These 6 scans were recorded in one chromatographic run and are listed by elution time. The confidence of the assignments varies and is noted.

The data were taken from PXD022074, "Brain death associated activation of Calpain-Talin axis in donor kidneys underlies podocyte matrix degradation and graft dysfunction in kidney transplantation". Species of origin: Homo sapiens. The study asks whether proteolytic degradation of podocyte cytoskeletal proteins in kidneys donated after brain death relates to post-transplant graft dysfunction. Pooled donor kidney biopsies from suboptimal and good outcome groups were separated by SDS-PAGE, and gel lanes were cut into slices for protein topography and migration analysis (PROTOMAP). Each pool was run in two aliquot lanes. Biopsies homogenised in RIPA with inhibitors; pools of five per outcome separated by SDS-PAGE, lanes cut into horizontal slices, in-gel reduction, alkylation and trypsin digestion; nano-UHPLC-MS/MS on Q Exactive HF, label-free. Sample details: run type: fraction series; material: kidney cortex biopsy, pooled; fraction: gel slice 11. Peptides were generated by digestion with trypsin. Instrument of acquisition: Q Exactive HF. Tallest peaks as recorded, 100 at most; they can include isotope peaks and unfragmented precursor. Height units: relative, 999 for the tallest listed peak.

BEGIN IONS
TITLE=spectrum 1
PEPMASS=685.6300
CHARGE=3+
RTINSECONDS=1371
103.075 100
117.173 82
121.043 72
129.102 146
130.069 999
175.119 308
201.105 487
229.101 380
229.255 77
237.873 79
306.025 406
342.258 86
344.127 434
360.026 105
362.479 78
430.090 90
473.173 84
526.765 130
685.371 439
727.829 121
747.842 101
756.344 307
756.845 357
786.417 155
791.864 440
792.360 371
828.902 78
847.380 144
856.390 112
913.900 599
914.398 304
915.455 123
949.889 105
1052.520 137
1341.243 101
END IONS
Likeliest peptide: [Delta:H(2)C(2)]-MADEAGSEADHEGTHSTKR
Confidence in the match: 85%
Intensity explained: 75%; Source protein: Fibrinogen alpha chain (FGA, P02671); Observed mass: 2053.868 Da
Peak identities: 130.069 [a_1]; 175.119 [y_1]; 201.105 [a_2]; 229.101 [b_2]; 344.127 [b_3]; 473.173 [b_4]; 526.765 [y_9²⁺]; 727.829 [y_13²⁺]; 747.842 [y_14-NH3²⁺]; 756.344 [y_14²⁺]; 756.845 [y_14²⁺+i]; 786.417 [y_7]; 791.864 [y_15²⁺]; 792.360 [y_15²⁺+i]; 847.380 [y_16-H2O²⁺]; 856.390 [y_16²⁺]; 913.900 [y_17²⁺]; 914.398 [y_17²⁺+i]; 915.455 [y_8]; 1052.520 [y_9]

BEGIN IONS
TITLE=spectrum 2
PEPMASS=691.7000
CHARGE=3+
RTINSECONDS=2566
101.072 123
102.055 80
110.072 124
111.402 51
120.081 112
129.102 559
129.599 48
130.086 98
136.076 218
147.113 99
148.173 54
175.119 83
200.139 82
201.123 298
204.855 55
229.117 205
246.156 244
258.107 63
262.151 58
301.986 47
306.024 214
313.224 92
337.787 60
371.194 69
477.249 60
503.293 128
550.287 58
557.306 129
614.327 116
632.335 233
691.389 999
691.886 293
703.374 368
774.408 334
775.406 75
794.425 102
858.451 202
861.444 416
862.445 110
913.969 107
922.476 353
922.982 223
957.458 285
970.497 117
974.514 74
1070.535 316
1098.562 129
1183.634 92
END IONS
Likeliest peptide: VEQQSRLEQLSAAELQSR at M+1
Confidence in the match: 99%
Chemical formula: C85H146N28O32; Intensity explained: 48%; Source protein: Protein adenylyltransferase SelO, mitochondrial (SELENOO, Q9BVL4); Observed mass: 2072.078 Da (M+1 peak)
Peak identities: 101.072 [immonium Q]; 102.055 [immonium E]; 175.119 [y_1]; 201.123 [a_2]; 229.117 [b_2]; 258.107 [internal EQ]; 262.151 [y_2]; 371.194 [internal LEQ]; 503.293 [y_4]; 614.327 [y_5-H2O]; 632.335 [y_5]; 703.374 [y_6]; 774.408 [y_7]; 775.406 [y_7+i]; 794.425 [y_14²⁺]; 858.451 [y_15²⁺]; 861.444 [y_8]; 862.445 [y_8+i]; 913.969 [y_16-NH3²⁺]; 922.476 [y_16²⁺]; 922.982 [y_16²⁺+i]; 970.497 [b_8]; 974.514 [y_9]; 1098.562 [b_9]

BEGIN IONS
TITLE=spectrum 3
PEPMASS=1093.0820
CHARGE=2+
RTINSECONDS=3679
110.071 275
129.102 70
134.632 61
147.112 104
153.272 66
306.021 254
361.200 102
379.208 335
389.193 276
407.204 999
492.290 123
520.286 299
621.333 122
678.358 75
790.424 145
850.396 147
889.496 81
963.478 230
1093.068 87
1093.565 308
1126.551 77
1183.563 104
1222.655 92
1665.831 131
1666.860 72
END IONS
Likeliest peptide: [Delta:H(2)C(2)]-VGSHITGGDIYGIVSENSLIK
Confidence in the match: 85%
Intensity explained: 81%; Source protein: V-type proton ATPase catalytic subunit A (ATP6V1A, P38606); Observed mass: 2184.149 Da
Peak identities: 110.071 [immonium H]; 129.102 [y_1-H2O]; 147.112 [y_1]; 379.208 [a_4]; 389.193 [b_4-H2O]; 407.204 [b_4]; 492.290 [a_5]; 520.286 [b_5]; 621.333 [b_6]; 678.358 [b_7]; 790.424 [y_7]; 850.396 [b_9]; 889.496 [y_8]; 963.478 [b_10]; 1093.068 [p²⁺]; 1126.551 [b_11]; 1183.563 [b_12]; 1222.655 [y_11]; 1665.831 [y_16]

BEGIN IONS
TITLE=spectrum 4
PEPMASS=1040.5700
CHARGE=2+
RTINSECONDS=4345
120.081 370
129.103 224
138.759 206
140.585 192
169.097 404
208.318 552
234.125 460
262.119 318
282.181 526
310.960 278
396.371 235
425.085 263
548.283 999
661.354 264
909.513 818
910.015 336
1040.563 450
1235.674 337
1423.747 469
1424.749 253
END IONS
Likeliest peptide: NFPALLSTGEFLKLPFER at M+1
Confidence in the match: 90%
Chemical formula: C99H151N23O26; Intensity explained: 70%; Observed mass: 2079.125 Da (M+1 peak)
Peak identities: 120.081 [immonium F]; 169.097 [internal PA]; 234.125 [a_2]; 262.119 [b_2]; 282.181 [internal PAL]; 548.283 [y_4]; 661.354 [y_5]; 909.513 [y_16²⁺]; 910.015 [y_16²⁺+i]; 1235.674 [y_10]; 1423.747 [y_12]; 1424.749 [y_12+i]

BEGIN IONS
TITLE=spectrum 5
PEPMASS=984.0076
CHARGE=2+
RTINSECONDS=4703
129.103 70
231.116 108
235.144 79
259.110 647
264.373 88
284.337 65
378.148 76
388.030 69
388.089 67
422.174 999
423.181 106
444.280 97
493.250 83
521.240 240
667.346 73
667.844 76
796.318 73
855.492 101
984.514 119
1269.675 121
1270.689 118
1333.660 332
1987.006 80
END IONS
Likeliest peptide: [Delta:H(2)C(2)]-TMYVIPFSM[Oxidation]GPLGSPLSK
Confidence in the match: 35%
Observed mass: 1966.001 Da
Peak identities: 129.103 [y_1-H2O]; 231.116 [a_2]; 259.110 [b_2]; 422.174 [b_3]; 423.181 [b_3+i]; 444.280 [y_4]; 493.250 [y_10-NH3²⁺]; 521.240 [b_4]; 667.346 [y_13²⁺]; 667.844 [y_13²⁺+i]; 855.492 [y_9]; 1269.675 [y_13-CH4SO]; 1270.689 [y_13-CH4SO+i]; 1333.660 [y_13]

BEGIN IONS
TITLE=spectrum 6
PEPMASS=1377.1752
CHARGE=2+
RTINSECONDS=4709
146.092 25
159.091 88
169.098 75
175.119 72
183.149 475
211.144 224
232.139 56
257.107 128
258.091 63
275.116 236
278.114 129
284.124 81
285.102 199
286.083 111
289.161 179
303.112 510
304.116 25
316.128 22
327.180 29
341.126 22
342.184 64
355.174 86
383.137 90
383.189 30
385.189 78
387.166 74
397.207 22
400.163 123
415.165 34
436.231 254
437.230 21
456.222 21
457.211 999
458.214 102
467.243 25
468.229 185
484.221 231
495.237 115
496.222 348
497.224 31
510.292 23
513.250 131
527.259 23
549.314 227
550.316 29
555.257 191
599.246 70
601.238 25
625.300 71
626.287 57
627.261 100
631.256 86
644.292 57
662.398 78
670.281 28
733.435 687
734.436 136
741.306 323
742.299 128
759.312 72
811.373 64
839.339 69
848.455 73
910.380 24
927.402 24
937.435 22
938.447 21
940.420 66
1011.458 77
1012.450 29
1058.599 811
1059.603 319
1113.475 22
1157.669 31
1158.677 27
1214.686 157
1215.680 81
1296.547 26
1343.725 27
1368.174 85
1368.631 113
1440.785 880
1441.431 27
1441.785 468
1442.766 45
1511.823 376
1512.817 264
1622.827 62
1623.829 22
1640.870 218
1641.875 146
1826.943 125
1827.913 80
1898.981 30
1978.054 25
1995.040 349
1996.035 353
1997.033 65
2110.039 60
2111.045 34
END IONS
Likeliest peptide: QC[Propionamide]PIMDPAWEAPEGVPIDAIIFGGR
Confidence in the match: 75%
Observed mass: 2752.336 Da
Peak identities: 159.091 [immonium W]; 169.098 [internal PA]; 175.119 [y_1]; 183.149 [internal PI-CO]; 211.144 [internal PI]; 232.139 [y_2]; 275.116 [a_2]; 284.124 [internal DPA]; 285.102 [b_2-H2O]; 286.083 [b_2-NH3]; 289.161 [y_3]; 303.112 [b_2]; 304.116 [b_2+i]; 316.128 [internal WE]; 342.184 [internal PIM]; 355.174 [internal PAW]; 383.137 [b_3-NH3]; 385.189 [internal C[Propionamide]PI]; 387.166 [internal AWE]; 397.207 [internal PIDA]; 400.163 [b_3]; 415.165 [internal MDPA]; 436.231 [y_4]; 437.230 [y_4+i]; 457.211 [internal PIMD]; 458.214 [internal PIMD+i]; 484.221 [internal PAWE]; 495.237 [b_4-H2O]; 496.222 [b_4-NH3]; 497.224 [b_4-NH3+i]; 510.292 [internal PIDAI]; 513.250 [b_4]; 549.314 [y_5]; 550.316 [y_5+i]; 555.257 [internal PAWEA]; 625.300 [internal PIMDPA]; 626.287 [b_5-H2O]; 627.261 [b_5-NH3]; 644.292 [b_5]; 662.398 [y_6]; 733.435 [y_7]; 734.436 [y_7+i]; 741.306 [b_6-H2O]; 742.299 [b_6-NH3]; 759.312 [b_6]; 839.339 [b_7-NH3]; 848.455 [y_8]; 910.380 [b_8-NH3]; 927.402 [b_8]; 1058.599 [y_10]; 1059.603 [y_10+i]; 1113.475 [b_9]; 1157.669 [y_11]; 1158.677 [y_11+i]; 1214.686 [y_12]; 1215.680 [y_12+i]; 1296.547 [b_11-NH3]; 1343.725 [y_13]; 1368.174 [p-H2O²⁺]; 1440.785 [y_14]; 1441.785 [y_14+i]; 1511.823 [y_15]; 1512.817 [y_15+i]; 1640.870 [y_16]; 1641.875 [y_16+i]; 1826.943 [y_17]; 1995.040 [y_19]; 1996.035 [y_19+i]; 1997.033 [y_19+2i]; 2110.039 [y_20]; 2111.045 [y_20+i]